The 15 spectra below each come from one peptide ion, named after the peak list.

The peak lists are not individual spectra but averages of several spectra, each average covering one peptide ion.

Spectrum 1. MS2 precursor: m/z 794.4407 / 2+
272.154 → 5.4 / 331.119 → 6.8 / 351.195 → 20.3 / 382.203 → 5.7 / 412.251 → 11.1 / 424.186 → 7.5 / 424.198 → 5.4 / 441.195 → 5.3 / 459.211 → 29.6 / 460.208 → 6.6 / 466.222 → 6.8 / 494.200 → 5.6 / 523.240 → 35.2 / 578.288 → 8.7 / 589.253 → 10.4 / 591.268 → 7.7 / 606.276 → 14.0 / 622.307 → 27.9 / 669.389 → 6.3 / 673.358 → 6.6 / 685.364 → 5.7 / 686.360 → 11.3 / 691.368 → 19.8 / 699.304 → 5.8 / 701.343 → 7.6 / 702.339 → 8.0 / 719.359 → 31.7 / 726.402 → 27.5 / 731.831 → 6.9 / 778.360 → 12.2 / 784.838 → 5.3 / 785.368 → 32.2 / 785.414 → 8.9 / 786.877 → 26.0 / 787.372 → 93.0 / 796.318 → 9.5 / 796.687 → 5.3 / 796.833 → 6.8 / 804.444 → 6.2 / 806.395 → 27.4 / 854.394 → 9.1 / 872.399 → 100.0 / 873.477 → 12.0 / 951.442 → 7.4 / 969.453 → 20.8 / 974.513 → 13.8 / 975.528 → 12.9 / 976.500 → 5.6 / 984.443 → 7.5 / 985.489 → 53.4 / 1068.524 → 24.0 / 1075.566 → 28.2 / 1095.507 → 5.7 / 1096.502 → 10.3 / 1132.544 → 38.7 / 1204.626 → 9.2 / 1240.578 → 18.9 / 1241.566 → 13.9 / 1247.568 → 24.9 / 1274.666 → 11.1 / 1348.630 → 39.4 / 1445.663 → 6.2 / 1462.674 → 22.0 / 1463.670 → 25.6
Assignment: ISLAQTTFGTGVPAPK - highly likely
Modifications: none; Molecular formula: C72H118N18O22
Assigned peaks: 1075.566 y11; 726.402 y8; 974.513 y10; 975.528 y10 iso1; 873.477 y9; 1274.666 y13; 412.251 y4; 785.414 prec-H2O^2; 669.389 y7; 685.364 y14-H2O^2

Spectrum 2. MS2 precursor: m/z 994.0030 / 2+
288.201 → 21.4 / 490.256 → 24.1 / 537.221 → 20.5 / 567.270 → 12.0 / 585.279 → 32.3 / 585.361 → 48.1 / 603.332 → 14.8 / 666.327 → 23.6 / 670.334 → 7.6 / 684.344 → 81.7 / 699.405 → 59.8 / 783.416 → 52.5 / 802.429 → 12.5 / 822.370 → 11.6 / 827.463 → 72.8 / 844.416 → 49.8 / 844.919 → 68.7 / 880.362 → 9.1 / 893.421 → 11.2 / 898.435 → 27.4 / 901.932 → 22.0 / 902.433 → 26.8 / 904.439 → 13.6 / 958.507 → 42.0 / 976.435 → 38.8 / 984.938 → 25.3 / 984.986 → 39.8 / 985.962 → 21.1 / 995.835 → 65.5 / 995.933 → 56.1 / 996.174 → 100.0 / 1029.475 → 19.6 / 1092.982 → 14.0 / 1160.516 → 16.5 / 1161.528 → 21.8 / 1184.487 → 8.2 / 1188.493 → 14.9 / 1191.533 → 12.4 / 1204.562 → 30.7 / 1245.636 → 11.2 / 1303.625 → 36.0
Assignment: IADPSTVVDMMGANPTVIR - almost certain
Modifications: none; Molecular formula: C84H143N23O28S2
Assigned peaks: 684.344 b7; 827.463 y8; 844.919 y16^2 iso1; 699.405 y6; 783.416 b8; 844.416 y16^2; 585.361 y5; 958.507 y9; 984.986 prec-H2O^2; 1303.625 y12; 585.279 b6; 1204.562 y11; 898.435 b9; 902.433 y17^2 iso1; 666.327 b7-H2O; 901.932 y17^2; 1161.528 b11 iso1; 288.201 y2; 1029.475 b10; 1160.516 b11; 567.270 b6-H2O; 893.421 y17-NH3^2

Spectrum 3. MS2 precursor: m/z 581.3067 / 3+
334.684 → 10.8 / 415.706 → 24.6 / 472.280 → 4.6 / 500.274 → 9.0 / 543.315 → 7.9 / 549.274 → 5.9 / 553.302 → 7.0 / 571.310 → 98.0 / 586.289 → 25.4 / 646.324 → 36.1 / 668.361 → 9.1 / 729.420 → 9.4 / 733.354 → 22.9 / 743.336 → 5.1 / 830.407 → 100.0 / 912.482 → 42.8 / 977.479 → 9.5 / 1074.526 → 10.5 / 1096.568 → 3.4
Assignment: KGGGSLAPPFPSPC(cam)TLR - almost certain
Modifications: carbamidomethylation on C14; Molecular formula: C77H124N22O22S
Assigned peaks: 830.407 y7; 571.310 b7; 912.482 b10; 646.324 y5; 586.289 y10^2; 415.706 y7^2; 733.354 y6; 334.684 b8^2; 1074.526 y9; 977.479 y8; 668.361 b8; 500.274 b6; 543.315 a7; 553.302 b7-H2O; 549.274 y4; 472.280 a6; 1096.568 b12

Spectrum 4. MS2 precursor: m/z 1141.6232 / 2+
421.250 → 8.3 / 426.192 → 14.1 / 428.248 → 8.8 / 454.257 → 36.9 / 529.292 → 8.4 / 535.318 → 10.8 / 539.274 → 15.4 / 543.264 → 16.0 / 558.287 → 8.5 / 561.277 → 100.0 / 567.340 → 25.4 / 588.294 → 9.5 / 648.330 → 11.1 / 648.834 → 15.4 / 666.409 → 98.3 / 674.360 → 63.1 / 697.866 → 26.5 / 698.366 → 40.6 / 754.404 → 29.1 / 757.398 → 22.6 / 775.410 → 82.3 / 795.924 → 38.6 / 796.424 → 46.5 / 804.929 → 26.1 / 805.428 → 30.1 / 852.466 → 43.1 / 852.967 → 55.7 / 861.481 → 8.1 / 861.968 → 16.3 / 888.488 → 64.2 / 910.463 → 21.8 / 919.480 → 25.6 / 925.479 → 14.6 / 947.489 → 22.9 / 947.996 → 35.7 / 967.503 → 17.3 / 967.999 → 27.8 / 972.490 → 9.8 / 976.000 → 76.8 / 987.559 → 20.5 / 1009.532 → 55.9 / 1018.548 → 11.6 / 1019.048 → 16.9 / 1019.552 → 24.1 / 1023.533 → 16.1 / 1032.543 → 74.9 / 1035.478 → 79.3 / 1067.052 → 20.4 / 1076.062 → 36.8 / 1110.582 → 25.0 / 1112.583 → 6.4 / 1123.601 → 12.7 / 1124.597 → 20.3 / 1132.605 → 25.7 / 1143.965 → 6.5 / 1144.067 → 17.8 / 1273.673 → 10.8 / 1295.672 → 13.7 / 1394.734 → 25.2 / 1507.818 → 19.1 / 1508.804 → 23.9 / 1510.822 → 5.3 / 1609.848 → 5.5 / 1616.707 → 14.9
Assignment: LAVHPAASYVTGQVLTIDGGLSI - almost certain
Modifications: none; Molecular formula: C103H168N26O32
Assigned peaks: 561.277 y6; 775.410 y8; 976.000 b20^2; 1032.543 b21^2; 888.488 y9; 674.360 y7; 1009.532 b10; 852.967 b17-NH3^2; 796.424 b16-NH3^2; 852.466 b17-H2O^2; 698.366 b14^2 iso1; 795.924 b16-H2O^2; 1076.062 b22^2; 947.996 b19^2 iso1; 805.428 b16^2 iso1; 754.404 b15^2; 967.999 b20-NH3^2 iso1; 697.866 b14^2; 804.929 b16^2; 1132.605 prec-H2O^2; 1394.734 b14; 1110.582 b11; 1508.804 b15 iso1; 947.489 b19^2; 757.398 y8-H2O; 910.463 b9; 987.559 y10; 1067.052 b22-H2O^2; 1507.818 b15; 967.503 b20-NH3^2; 861.968 b17^2 iso1; 1023.533 b21-H2O^2; 543.264 y6-H2O; 648.834 b13^2 iso1; 1295.672 b13; 648.330 b13^2; 1273.673 y13; 428.248 y5-H2O; 421.250 b4; 861.481 b17^2

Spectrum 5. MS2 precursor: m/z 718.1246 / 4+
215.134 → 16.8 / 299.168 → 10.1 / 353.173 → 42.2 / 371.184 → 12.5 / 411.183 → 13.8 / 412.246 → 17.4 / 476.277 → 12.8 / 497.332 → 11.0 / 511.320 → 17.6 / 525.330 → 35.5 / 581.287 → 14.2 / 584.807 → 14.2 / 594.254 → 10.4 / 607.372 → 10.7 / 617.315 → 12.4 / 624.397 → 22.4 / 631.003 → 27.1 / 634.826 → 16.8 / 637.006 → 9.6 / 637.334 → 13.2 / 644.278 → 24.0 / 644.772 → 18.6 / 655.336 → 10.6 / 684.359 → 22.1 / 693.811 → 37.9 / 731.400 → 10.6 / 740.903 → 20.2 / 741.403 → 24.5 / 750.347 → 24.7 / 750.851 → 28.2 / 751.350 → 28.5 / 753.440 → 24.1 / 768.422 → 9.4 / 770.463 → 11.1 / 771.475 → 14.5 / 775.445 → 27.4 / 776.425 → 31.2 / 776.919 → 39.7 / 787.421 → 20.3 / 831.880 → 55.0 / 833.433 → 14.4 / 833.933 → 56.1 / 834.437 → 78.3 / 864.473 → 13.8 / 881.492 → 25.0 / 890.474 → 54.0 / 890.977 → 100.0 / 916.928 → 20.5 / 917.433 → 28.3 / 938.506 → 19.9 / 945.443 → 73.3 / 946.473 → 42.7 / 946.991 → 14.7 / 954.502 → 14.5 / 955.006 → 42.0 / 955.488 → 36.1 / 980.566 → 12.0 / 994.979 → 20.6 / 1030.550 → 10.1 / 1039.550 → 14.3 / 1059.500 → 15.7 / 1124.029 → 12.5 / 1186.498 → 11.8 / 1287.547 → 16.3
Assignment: IILNAVEQVGGIYLVTADHGNAEDMVK - highly likely
Modifications: none; Molecular formula: C126H205N33O41S
Assigned peaks: 945.443 y18^2; 831.880 y15^2; 693.811 y13^2; 525.330 b5; 751.350 y14^2 iso2; 917.433 y17^2 iso1; 750.851 y14^2 iso1; 881.492 b8; 750.347 y14^2; 753.440 b7; 644.278 y12^2; 624.397 b6; 994.979 y19^2; 916.928 y17^2; 644.772 y12^2 iso1; 412.246 internal ILNA; 1287.547 y12; 864.473 b8-NH3; 980.566 b9; 1186.498 y11; 497.332 a5; 607.372 b6-NH3; 299.168 internal LNA

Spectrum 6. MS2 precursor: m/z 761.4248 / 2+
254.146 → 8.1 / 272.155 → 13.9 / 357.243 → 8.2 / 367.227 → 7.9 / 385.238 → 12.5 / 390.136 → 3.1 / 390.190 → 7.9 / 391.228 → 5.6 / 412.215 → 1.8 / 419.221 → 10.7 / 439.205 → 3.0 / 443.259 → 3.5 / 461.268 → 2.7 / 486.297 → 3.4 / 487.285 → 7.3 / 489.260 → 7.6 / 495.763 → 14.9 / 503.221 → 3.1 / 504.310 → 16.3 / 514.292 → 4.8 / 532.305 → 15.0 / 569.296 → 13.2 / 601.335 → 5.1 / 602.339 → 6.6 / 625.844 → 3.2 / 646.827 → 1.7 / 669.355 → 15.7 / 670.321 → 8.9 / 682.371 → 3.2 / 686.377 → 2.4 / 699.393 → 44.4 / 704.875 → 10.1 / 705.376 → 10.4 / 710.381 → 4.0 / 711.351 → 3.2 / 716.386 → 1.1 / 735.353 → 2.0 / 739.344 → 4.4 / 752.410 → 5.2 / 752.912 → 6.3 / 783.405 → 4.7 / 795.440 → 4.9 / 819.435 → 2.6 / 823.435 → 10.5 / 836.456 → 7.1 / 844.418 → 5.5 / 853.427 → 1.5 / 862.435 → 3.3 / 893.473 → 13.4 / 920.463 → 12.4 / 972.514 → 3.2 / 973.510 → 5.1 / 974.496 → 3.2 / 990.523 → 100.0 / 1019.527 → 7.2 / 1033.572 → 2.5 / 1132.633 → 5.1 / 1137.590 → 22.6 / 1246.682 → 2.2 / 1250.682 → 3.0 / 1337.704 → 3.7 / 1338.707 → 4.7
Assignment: IASLFPGHPLVNEK - almost certain
Modifications: none; Molecular formula: C71H112N18O19
Assigned peaks: 990.523 y9; 699.393 y6; 1137.590 y10; 504.310 a5; 669.355 y12^2; 532.305 b5; 495.763 y9^2; 272.155 b3; 893.473 y8; 569.296 y10^2; 385.238 b4; 419.221 internal ASLF; 823.435 b8; 705.376 y13^2 iso1; 704.875 y13^2; 357.243 a4; 254.146 b3-H2O; 367.227 b4-H2O; 390.190 y3; 489.260 y4; 836.456 y7; 602.339 y5; 752.912 prec-NH3^2; 752.410 prec-H2O^2; 601.335 internal PGHPLV; 973.510 y9-NH3; 1132.633 b11; 795.440 a8; 514.292 b5-H2O; 1338.707 y12 iso1; 1337.704 y12; 625.844 y11^2; 682.371 y6-NH3; 972.514 y9-H2O; 1250.682 y11; 439.205 internal FPGH; 819.435 y7-NH3; 1033.572 b10; 686.377 b7; 1246.682 b12; 412.215 b8^2

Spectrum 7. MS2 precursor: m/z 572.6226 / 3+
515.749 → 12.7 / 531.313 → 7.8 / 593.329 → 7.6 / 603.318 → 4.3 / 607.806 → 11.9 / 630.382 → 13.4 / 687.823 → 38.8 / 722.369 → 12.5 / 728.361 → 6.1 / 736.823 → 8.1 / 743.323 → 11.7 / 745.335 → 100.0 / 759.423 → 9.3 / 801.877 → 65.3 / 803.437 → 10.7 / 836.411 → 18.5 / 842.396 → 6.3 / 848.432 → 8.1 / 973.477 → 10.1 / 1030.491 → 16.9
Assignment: ILDC(cam)ALGHNESALFR - almost certain
Modifications: carbamidomethylation on C4; Molecular formula: C74H118N22O23S
Assigned peaks: 745.335 y13^2; 801.877 y14^2; 687.823 y12^2; 836.411 y7; 1030.491 y9; 515.749 y9^2; 722.369 y6; 607.806 y11^2; 973.477 y8; 736.823 y13-NH3^2; 593.329 y5

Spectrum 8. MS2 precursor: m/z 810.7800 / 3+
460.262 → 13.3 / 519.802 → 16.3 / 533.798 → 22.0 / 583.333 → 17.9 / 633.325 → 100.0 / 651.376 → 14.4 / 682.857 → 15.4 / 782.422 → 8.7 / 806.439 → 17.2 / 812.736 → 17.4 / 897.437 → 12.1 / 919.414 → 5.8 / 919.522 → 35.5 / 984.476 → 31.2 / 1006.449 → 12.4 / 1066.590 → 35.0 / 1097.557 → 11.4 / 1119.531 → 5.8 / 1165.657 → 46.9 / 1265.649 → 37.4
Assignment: ITLGHVGQLFVPALSDMPLFFK - highly likely
Modifications: none; Molecular formula: C117H180N26O28S
Assigned peaks: 633.325 y11^2; 1165.657 b11; 1265.649 y11; 919.522 b9; 1066.590 b10; 984.476 y8; 533.798 b10^2; 583.333 b11^2; 806.439 b8; 682.857 y12^2; 651.376 y5; 460.262 b9^2; 897.437 y7; 1097.557 y9; 782.422 y6

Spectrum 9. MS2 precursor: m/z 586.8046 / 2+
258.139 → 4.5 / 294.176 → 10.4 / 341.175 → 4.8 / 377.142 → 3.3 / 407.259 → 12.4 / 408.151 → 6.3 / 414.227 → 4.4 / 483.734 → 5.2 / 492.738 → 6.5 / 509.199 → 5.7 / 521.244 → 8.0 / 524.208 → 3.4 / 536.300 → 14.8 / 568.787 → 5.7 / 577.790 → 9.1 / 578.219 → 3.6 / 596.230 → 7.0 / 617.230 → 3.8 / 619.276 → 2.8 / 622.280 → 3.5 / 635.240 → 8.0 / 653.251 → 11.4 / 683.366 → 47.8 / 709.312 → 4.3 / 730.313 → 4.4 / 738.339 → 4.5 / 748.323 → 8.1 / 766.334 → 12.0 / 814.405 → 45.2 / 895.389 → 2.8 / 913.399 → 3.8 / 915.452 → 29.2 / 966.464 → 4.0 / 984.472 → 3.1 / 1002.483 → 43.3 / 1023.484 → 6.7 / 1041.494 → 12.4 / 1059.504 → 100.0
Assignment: IGSTMFEIFK - almost certain
Modifications: none; Molecular formula: C55H85N11O15S
Assigned peaks: 1059.504 y9; 683.366 y5; 814.405 y6; 1002.483 y8; 915.452 y7; 536.300 y4; 1041.494 y9-H2O; 407.259 y3; 766.334 b7; 294.176 y2; 577.790 prec-H2O^2; 748.323 b7-H2O; 492.738 y8-H2O^2; 408.151 internal MFE; 509.199 internal TMFE; 341.175 b4-H2O; 738.339 a7; 258.139 b3; 377.142 internal GSTM; 984.472 y8-H2O; 619.276 b6-H2O

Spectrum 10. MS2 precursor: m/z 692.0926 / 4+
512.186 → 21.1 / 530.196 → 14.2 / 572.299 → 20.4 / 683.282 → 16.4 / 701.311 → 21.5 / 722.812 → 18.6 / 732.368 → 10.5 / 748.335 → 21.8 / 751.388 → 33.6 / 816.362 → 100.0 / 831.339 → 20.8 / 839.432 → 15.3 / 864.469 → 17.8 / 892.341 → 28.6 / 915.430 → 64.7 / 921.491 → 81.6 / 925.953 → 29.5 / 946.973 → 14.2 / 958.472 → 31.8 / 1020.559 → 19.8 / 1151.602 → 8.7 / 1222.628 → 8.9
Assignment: KQESVEDVPC(cam)GNTVAMVGLDQFITK - highly likely
Modifications: carbamidomethylation on C10; Molecular formula: C118H193N31O41S2
Assigned peaks: 816.362 b7; 921.491 y8; 915.430 b8; 751.388 y6; 925.953 y17^2; 572.299 b5; 1020.559 y9; 722.812 b13^2; 864.469 y7; 530.196 internal PC(cam)GNT; 1222.628 y11; 1151.602 y10

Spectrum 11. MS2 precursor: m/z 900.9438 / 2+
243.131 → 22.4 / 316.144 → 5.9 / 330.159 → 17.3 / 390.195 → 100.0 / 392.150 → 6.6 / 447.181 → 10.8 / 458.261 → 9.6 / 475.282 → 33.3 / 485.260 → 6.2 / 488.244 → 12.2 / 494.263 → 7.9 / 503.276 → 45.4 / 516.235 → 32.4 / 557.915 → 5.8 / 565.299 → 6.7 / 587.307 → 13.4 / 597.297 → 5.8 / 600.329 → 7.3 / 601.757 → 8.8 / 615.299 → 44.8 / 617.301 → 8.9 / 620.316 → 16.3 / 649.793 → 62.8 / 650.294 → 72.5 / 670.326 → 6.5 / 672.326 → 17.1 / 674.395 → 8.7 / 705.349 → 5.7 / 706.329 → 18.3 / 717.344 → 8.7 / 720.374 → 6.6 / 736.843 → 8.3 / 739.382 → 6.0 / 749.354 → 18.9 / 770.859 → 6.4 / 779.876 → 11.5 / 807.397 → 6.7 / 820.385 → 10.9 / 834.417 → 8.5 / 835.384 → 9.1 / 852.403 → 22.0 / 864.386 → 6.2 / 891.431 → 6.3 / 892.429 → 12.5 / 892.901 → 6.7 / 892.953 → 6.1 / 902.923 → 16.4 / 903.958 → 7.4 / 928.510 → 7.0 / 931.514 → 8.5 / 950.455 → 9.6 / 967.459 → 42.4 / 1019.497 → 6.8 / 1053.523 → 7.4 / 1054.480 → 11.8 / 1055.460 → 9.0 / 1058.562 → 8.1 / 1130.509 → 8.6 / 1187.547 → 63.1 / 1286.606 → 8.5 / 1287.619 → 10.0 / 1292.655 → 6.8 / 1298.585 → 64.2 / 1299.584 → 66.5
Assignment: LEFLPFSDGTEAGYVR - almost certain
Modifications: none; Molecular formula: C83H121N19O26
Assigned peaks: 390.195 b3; 650.294 y12^2 iso1; 1299.584 y12 iso1; 1298.585 y12; 649.793 y12^2; 503.276 b4; 475.282 a4; 243.131 b2; 852.403 y8; 706.329 y13^2; 892.429 prec-NH3^2; 1054.480 y10; 779.876 y14^2; 447.181 internal PFSD; 835.384 y8-NH3; 834.417 b7; 494.263 y4; 600.329 b5; 565.299 y5; 770.859 y14-H2O^2; 485.260 b4-H2O

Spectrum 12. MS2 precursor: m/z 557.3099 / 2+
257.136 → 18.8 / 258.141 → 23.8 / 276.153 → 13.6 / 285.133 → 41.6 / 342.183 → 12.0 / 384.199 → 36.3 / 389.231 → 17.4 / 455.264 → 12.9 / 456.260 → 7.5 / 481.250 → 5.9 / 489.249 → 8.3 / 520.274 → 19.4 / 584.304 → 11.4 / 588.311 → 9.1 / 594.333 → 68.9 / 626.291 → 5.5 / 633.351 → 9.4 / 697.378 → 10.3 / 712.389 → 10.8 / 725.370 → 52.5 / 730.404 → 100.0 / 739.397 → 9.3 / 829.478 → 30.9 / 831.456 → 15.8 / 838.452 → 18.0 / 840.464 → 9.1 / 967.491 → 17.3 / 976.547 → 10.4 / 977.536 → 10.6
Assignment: HFVPLMIEK - almost certain
Modifications: none; Molecular formula: C53H84N12O12S
Assigned peaks: 730.404 y6; 594.333 b5; 725.370 b6; 285.133 b2; 384.199 b3; 829.478 y7; 258.141 y2-H2O; 520.274 y4; 257.136 a2; 838.452 b7; 389.231 y3; 967.491 b8; 276.153 y2; 455.264 internal PLMI; 342.183 internal PLM; 584.304 internal PLMIE; 712.389 y6-H2O; 977.536 y8 iso1; 976.547 y8; 697.378 a6; 633.351 y5; 456.260 internal PLMI iso1; 481.250 b4

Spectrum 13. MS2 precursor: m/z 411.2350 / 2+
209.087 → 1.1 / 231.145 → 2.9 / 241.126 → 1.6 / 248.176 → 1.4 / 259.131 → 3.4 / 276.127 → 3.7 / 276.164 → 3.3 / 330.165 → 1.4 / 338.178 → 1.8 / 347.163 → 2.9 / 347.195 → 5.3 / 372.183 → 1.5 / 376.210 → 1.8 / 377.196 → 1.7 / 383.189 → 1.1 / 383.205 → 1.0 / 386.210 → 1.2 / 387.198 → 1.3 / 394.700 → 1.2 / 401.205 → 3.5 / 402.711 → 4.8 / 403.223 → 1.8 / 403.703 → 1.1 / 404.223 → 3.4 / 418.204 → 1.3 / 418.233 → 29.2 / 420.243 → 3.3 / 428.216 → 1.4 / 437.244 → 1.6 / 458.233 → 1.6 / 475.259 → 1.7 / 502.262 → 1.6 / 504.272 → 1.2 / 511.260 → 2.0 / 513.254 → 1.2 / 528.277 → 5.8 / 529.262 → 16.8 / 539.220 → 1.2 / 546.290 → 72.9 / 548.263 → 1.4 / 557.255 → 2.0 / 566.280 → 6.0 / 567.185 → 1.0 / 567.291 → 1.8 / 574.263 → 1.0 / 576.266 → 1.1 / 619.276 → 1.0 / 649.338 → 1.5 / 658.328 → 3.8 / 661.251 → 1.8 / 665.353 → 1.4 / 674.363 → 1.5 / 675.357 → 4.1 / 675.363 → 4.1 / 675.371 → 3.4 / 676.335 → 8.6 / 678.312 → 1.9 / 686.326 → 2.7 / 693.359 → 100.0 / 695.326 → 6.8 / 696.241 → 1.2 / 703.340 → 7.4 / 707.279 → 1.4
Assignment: KFQAATR - almost certain
Modifications: none; Molecular formula: C36H60N12O10
Assigned peaks: 693.359 y6; 546.290 b5; 418.233 y4; 529.262 b5-NH3; 676.335 y6-NH3; 528.277 b5-H2O; 347.195 y3; 402.711 prec-NH3^2; 675.357 y6-H2O; 276.127 internal FQ; 401.205 y4-NH3; 404.223 b3; 259.131 y2-NH3; 276.164 b2; 347.163 internal FQA; 338.178 y6-H2O^2; 475.259 b4; 458.233 b4-NH3; 372.183 internal QAAT; 330.165 y3-NH3; 248.176 a2; 387.198 b3-NH3; 418.204 internal FQAA; 386.210 b3-H2O

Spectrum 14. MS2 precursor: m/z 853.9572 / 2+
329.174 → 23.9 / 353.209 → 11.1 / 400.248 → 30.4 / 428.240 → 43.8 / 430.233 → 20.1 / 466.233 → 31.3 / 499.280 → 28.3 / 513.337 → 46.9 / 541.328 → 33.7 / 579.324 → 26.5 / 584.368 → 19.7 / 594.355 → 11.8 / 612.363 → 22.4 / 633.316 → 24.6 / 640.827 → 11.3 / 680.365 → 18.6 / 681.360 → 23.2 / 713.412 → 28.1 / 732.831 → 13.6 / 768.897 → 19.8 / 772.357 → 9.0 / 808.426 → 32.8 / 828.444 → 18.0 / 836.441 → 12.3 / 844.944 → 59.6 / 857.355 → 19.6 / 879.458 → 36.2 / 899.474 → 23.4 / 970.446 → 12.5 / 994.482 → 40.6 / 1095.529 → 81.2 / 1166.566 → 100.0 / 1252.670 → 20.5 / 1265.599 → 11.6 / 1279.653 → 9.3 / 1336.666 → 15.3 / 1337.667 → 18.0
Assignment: IGLSGLATDAQTLYQR - almost certain
Modifications: none; Molecular formula: C74H123N21O25
Assigned peaks: 1166.566 y10; 1095.529 y9; 844.944 prec-H2O^2; 513.337 a6; 428.240 b5; 994.482 y8; 879.458 y7; 541.328 b6; 808.426 y6; 466.233 y3; 400.248 a5; 713.412 b8; 579.324 y4; 329.174 internal SGLA; 899.474 b10; 612.363 b7; 768.897 y14^2; 584.368 a7; 680.365 y5; 828.444 b9; 1337.667 y12 iso1; 1336.666 y12; 594.355 b7-H2O; 353.209 b4-H2O; 1279.653 y11

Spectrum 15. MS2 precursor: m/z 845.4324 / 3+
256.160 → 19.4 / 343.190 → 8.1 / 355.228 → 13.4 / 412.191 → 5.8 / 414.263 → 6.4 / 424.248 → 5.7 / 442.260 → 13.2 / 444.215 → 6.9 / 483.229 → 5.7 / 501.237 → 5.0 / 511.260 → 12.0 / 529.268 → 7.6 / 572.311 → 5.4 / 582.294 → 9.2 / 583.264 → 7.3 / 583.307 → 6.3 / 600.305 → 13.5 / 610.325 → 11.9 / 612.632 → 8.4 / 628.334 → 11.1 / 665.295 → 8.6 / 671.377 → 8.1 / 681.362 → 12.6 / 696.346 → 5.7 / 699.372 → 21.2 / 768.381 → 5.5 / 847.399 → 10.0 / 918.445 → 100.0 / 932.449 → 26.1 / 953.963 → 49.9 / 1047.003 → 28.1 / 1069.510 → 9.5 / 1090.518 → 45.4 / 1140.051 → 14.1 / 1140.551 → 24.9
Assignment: GVVVSWAPQEEVLAHPAVGGFFTH - highly likely
Modifications: none; Molecular formula: C119H172N30O32; Protein's organism: Zea mays
Assigned peaks: 918.445 y17^2; 953.963 y18^2; 1090.518 y20^2; 1047.003 y19^2; 932.449 y9; 1140.551 y11; 699.372 b7; 256.160 b3; 1140.051 y21^2; 355.228 b4; 442.260 b5; 681.362 b7-H2O; 610.325 b6-H2O; 628.334 b6; 1069.510 y10; 665.295 y6; 671.377 a7; 529.268 internal PAVGGF; 583.264 internal PQEEV; 444.215 internal VSWA; 414.263 a5; 696.346 internal PQEEVL; 424.248 b5-H2O; 483.229 internal WAPQ

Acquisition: The sample is from Zea mays. For these spectra the fragmentation method was CID.